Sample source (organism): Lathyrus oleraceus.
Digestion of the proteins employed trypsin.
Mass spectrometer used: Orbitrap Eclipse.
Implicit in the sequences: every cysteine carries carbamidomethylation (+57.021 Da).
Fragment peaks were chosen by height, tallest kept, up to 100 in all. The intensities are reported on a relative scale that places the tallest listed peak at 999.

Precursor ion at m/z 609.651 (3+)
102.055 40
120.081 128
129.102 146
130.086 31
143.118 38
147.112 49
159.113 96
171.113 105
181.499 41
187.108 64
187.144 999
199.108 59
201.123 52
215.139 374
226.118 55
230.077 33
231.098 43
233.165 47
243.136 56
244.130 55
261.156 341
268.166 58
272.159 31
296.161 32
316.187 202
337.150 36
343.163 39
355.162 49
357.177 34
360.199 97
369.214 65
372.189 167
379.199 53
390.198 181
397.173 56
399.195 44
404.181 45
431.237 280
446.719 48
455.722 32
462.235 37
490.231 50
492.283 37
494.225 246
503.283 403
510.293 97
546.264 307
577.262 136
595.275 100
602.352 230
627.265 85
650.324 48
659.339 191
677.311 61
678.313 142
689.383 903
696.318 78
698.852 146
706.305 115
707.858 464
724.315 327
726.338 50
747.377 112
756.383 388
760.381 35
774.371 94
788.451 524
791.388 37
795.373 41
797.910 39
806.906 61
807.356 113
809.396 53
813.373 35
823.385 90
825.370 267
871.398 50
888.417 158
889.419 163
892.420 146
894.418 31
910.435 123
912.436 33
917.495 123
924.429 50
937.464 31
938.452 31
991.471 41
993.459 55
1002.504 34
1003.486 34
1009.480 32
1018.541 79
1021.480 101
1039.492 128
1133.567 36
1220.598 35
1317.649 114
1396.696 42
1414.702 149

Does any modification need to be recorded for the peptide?
Negative.

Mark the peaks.
- 147.112: y(1) +K
- 261.156: y(2) +N
- 390.198: y(3) +E
- 503.283: y(4) +L
- 602.352: y(5) +V
- 689.383: y(6) +S
- 788.451: y(7) +V
- 917.495: y(8) +E
- 1018.541: y(9) +T
- 1133.567: y(10) +D
- 1220.598: y(11) +S
- 1317.649: y(12) +P
- 1414.702: y(13) +P
- 707.858: y(13)^2+
- 756.383: y(14)^2+ +P
- 806.906: y(15)^2+ +T
- 215.139: b(2) +TI
- 316.187: b(3) +T
- 510.293: b(5) +PP
- 1039.492: b(10)
- 129.102: y(1)-H2O
- 130.086: y(1)-NH3
- 244.130: y(2)-NH3
- 372.189: y(3)-H2O
- 650.324: y(12)-H2O^2+
- 1396.696: y(13)-H2O
- 698.852: y(13)-H2O^2+
- 747.377: y(14)-H2O^2+
- 492.283: b(5)-H2O
- 791.388: b(8)-H2O
- 1021.480: b(10)-H2O
- 187.144: a(2)
- 159.113: internal VS-CO
- 171.113: internal TP-CO
- 187.108: internal VS
- 199.108: internal TP
- 231.098: internal TE
- 243.136: internal LE
- 296.161: internal TPP
- 357.177: internal LEN
- 379.199: internal PPPS
- 397.173: internal PPSD
- 494.225: internal PPPSD
- 595.275: internal PPPSDT
- 627.265: internal PPSDTE
- 102.055: immonium E

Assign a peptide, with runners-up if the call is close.
  TITPPPSDTEVSVLENK, very strong, 99%